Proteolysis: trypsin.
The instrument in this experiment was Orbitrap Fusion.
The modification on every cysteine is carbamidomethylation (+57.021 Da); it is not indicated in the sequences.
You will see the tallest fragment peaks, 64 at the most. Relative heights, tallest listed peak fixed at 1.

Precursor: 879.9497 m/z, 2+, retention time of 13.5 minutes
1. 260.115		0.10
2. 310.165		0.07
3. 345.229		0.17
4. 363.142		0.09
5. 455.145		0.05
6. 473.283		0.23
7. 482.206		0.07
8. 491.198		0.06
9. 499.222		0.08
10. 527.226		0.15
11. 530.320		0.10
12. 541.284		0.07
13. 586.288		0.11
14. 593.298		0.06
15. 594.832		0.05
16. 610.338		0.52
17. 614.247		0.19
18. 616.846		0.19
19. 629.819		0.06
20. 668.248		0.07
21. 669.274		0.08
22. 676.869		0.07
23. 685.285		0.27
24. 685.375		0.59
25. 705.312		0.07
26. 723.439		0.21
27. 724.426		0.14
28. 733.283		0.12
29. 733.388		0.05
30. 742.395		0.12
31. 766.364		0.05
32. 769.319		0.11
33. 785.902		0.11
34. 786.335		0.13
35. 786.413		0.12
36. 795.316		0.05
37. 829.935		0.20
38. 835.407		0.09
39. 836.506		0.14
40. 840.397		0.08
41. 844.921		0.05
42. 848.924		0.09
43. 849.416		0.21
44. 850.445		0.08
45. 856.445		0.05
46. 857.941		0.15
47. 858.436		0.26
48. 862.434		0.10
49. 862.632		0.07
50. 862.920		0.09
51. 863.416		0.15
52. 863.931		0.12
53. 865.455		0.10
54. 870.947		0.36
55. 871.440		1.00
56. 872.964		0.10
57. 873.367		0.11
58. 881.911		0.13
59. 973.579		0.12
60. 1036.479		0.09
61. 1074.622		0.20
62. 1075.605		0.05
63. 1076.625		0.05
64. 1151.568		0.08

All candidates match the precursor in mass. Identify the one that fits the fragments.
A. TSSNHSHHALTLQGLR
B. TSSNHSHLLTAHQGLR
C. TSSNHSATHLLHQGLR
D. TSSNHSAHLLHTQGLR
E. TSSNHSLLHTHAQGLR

(C)
b and y ions that find a matching peak: 8 for A, 9 for B, 16 for C, 11 for D and 8 for E.

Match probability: 99%
Fragment annotation:
  345.229 y3
  473.283 y4
  499.222 a5
  527.226 b5
  610.338 y5
  614.247 b6
  616.846 y11 2+
  676.869 y12-NH3 2+
  685.285 b7
  685.375 y12 2+
  723.439 y6
  733.388 y13-H2O 2+
  742.395 y13 2+
  769.319 b8-NH3
  785.902 y14 2+
  786.335 b8
  836.506 y7
  870.947 prec-H2O 2+
  871.440 prec-NH3 2+
  973.579 y8
  1036.479 b10
  1074.622 y9